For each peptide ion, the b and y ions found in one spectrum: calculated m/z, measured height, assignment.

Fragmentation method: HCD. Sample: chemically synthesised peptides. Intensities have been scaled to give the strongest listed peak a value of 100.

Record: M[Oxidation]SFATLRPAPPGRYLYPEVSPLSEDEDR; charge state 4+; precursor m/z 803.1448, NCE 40
175.119   100 [y1]
235.075   40 [b2]
290.146   46 [y2]
382.143   17 [b3]
419.188   65 [y3]
453.180   2 [b4]
480.717   15 [y8^2+]
496.255   3 [b9^2+]
524.233   3 [y9^2+]
534.215   32 [y4]
663.258   16 [y5]
686.815   2 [y12^2+]
699.869   2 [b13^2+]
750.290   82 [y6]
837.943   6 [b15^2+]
848.422   4 [y22^3+]
863.374   38 [y7]
919.475   5 [b16^2+]
919.800   5 [y24^3+]
920.466   13 [b8]
943.479   17 [y25^3+]
960.427   57 [y8]
991.503   5 [b9]
992.501   12 [y26^3+]
1021.512   5 [y27^3+]
1032.522   10 [b18^2+]
1047.459   24 [y9]
1061.508   7 [y18^2+]
1110.034   8 [y19^2+]
1146.527   10 [y10]
1194.079   15 [y21^2+]
1242.630   6 [b12]
1275.570   4 [y11]
1372.623   14 [y12]
1535.686   3 [y13]

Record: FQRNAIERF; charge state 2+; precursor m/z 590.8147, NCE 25
166.086   12 [y1]
276.134   3 [b2]
322.187   12 [y2]
432.235   8 [b3]
508.275   20 [b8^2+]
517.281   100 [y8^2+]
730.399   8 [b6]
749.394   9 [y6]
859.442   17 [b7]

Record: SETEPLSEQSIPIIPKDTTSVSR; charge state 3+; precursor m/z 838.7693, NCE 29
175.119   2 [y1]
217.082   46 [b2]
262.151   2 [y2]
318.130   25 [b3]
447.172   13 [b4]
447.238   2 [y8^2+]
448.251   1 [y4]
495.764   32 [y9^2+]
544.225   2 [b5]
549.299   2 [y5]
552.306   8 [y10^2+]
650.347   10 [y6]
657.375   44 [y12^2+]
713.917   6 [y13^2+]
744.341   2 [b7]
757.433   10 [y14^2+]
765.374   8 [y7]
821.462   15 [y15^2+]
873.384   1 [b8]
885.983   13 [y16^2+]
893.469   3 [y8]
929.499   37 [y17^2+]
986.042   11 [y18^2+]
990.521   74 [y9]
1034.568   100 [y19^2+]
1088.474   1 [b10]
1099.089   7 [y20^2+]
1103.605   9 [y10]
1149.613   7 [y21^2+]
1201.558   2 [b11]
1216.690   2 [y11]
1313.742   89 [y12]
1426.826   4 [y13]
1513.858   4 [y14]
1641.917   2 [y15]

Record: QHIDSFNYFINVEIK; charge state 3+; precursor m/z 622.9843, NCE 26
147.113   7 [y1]
260.197   18 [y2]
266.125   4 [b2]
358.221   4 [y6^2+]
364.672   1 [b6^2+]
379.209   4 [b3]
389.239   7 [y3]
421.693   12 [b7^2+]
431.755   9 [y7^2+]
488.308   9 [y4]
503.225   11 [b8^2+]
513.287   3 [y8^2+]
576.759   3 [b9^2+]
581.268   11 [b5]
602.351   59 [y5]
715.435   100 [y6]
728.336   15 [b6]
739.857   1 [b12^2+]
842.379   51 [b7]
862.503   68 [y7]
1005.442   29 [b8]
1025.567   18 [y8]
1139.609   3 [y9]
1152.511   8 [b9]

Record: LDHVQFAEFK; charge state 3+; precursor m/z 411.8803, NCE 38
147.113   66 [y1]
183.592   1 [b3^2+]
229.118   1 [b2]
233.126   1 [b4^2+]
294.181   100 [y2]
297.156   1 [b5^2+]
366.177   94 [b3]
423.224   13 [y3]
465.246   19 [b4]
494.261   29 [y4]
503.261   1 [y8^2+]
593.304   13 [b5]
641.329   12 [y5]
740.373   3 [b6]
769.388   3 [y6]
868.456   4 [y7]

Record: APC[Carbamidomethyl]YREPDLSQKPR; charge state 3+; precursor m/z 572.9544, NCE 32
169.097   8 [b2]
175.119   4 [y1]
200.637   1 [y3^2+]
264.666   1 [y4^2+]
272.172   10 [y2]
308.182   9 [y5^2+]
329.128   4 [b3]
364.724   16 [y6^2+]
389.171   1 [b6^2+]
400.267   9 [y3]
422.238   1 [y7^2+]
470.764   6 [y8^2+]
495.211   6 [b8^2+]
528.325   12 [y4]
551.753   3 [b9^2+]
613.336   5 [y10^2+]
615.357   23 [y5]
648.292   1 [b5]
694.868   33 [y11^2+]
728.441   15 [y6]
771.872   1 [b13^2+]
774.883   100 [y12^2+]
777.335   4 [b6]
823.409   26 [y13^2+]
843.468   3 [y7]
940.521   5 [y8]
989.415   11 [b8]
1069.564   1 [y9]
1102.499   1 [b9]
1189.531   1 [b10]

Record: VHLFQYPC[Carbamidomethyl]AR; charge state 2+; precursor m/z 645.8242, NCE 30
175.119   5 [y1]
237.135   89 [b2]
350.219   44 [b3]
497.287   5 [b4]
503.239   20 [y4]
596.290   39 [y9^2+]
625.346   4 [b5]
666.303   20 [y5]
788.409   5 [b6]
794.361   26 [y6]
885.462   2 [b7]
941.430   75 [y7]
1054.514   100 [y8]

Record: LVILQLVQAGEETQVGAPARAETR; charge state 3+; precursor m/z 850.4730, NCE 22
213.160   44 [b2]
276.167   4 [y2]
316.677   2 [y5^2+]
326.244   50 [b3]
400.722   9 [y7^2+]
436.241   2 [y8^2+]
439.328   24 [b4]
464.752   8 [y9^2+]
514.286   4 [y10^2+]
567.386   32 [b5]
578.315   2 [y11^2+]
628.839   4 [y12^2+]
680.471   34 [b6]
693.360   4 [y13^2+]
757.882   8 [y14^2+]
779.539   20 [b7]
786.392   80 [y15^2+]
821.911   60 [y16^2+]
885.940   91 [y17^2+]
907.598   10 [b8]
935.474   100 [y18^2+]
978.635   14 [b9]
992.016   66 [y19^2+]
1035.656   3 [b10]
1056.046   79 [y20^2+]
1112.588   44 [y21^2+]
1169.130   33 [y22^2+]

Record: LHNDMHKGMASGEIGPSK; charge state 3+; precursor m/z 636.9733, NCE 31
147.113   26 [y1]
251.150   100 [b2]
331.198   25 [y3]
388.219   41 [y4]
438.711   30 [b7^2+]
467.222   5 [b8^2+]
480.220   20 [b4]
501.303   22 [y5]
532.742   8 [b9^2+]
568.260   19 [b10^2+]
581.300   20 [y12^2+]
649.830   17 [y13^2+]
704.808   8 [b13^2+]
715.350   18 [y14^2+]
748.320   8 [b6]
772.863   14 [y15^2+]
774.399   24 [y8]
829.885   88 [y16^2+]
845.436   36 [y9]
898.414   19 [y17^2+]
976.477   16 [y10]
1033.498   67 [y11]

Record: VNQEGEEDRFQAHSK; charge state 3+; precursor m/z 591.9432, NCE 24
147.113   2 [y1]
214.119   22 [b2]
234.145   2 [y2]
342.177   8 [b3]
371.204   1 [y3]
437.238   1 [y7^2+]
442.241   1 [y4]
471.220   5 [b4]
494.752   4 [y8^2+]
529.231   1 [b9^2+]
570.299   3 [y5]
623.794   6 [y10^2+]
652.305   66 [y11^2+]
657.284   1 [b6]
702.313   1 [b12^2+]
716.826   60 [y12^2+]
770.842   1 [b13^2+]
780.856   100 [y13^2+]
837.877   55 [y14^2+]
873.469   1 [y7]

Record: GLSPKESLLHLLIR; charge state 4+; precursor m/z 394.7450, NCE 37
171.113   27 [b2]
175.119   51 [y1]
258.145   7 [b3]
288.203   17 [y2]
326.219   41 [y5^2+]
382.761   5 [y6^2+]
401.287   63 [y3]
482.819   5 [y8^2+]
514.371   100 [y4]
547.340   9 [y9^2+]
611.388   7 [y10^2+]
651.430   81 [y5]
764.514   26 [y6]
877.598   6 [y7]
964.630   23 [y8]
1093.673   19 [y9]